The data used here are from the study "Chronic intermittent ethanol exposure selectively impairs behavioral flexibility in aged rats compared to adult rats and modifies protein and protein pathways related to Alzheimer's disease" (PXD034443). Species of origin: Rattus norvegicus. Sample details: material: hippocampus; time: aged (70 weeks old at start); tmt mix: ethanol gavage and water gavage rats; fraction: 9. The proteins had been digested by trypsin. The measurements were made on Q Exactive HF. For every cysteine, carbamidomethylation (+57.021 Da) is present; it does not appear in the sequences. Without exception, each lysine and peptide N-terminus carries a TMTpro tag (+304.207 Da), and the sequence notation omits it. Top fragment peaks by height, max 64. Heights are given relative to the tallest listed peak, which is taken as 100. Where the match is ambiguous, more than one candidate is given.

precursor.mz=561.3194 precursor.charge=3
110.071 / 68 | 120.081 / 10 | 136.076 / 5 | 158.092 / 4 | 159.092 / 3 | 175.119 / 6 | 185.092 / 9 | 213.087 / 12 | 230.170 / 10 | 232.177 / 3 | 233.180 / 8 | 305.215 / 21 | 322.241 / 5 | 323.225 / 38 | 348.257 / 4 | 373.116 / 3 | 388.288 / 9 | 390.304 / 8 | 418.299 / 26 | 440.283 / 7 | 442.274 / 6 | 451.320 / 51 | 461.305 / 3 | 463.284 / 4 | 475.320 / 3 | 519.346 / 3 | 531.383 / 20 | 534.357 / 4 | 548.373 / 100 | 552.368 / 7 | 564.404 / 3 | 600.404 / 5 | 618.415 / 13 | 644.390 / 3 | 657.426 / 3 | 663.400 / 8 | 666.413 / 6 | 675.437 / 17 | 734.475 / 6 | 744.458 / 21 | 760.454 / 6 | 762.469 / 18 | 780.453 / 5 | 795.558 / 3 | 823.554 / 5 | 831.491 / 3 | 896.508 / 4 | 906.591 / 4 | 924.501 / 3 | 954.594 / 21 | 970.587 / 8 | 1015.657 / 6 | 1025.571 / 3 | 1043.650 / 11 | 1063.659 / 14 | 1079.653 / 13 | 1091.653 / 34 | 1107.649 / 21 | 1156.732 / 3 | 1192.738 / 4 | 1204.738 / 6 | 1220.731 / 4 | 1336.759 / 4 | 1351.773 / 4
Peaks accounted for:
- y1 +K, 451.320
- y2 +P, 548.373
- y3 +D, 663.400
- y4 +P, 760.454
- b1 +I, 418.299
- b2 +L, 531.383
- b3 +S, 618.415
- b4 +G, 675.437
- b5 +S, 762.469
- b3-18, 600.404
- b4-18, 657.426
- b5-18, 744.458
- a1, 390.304
- a5, 734.475
- int CPD, 373.116
- cleaved tag, 305.215
Interpretation: ILSGSCPDPK - 0.99
Chemical formula: C61[13C]14H126N14[15N]4O22S
Precursor mass error: -0.1 ppm
Explained intensity: 43%
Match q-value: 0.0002
Taxon: Rattus norvegicus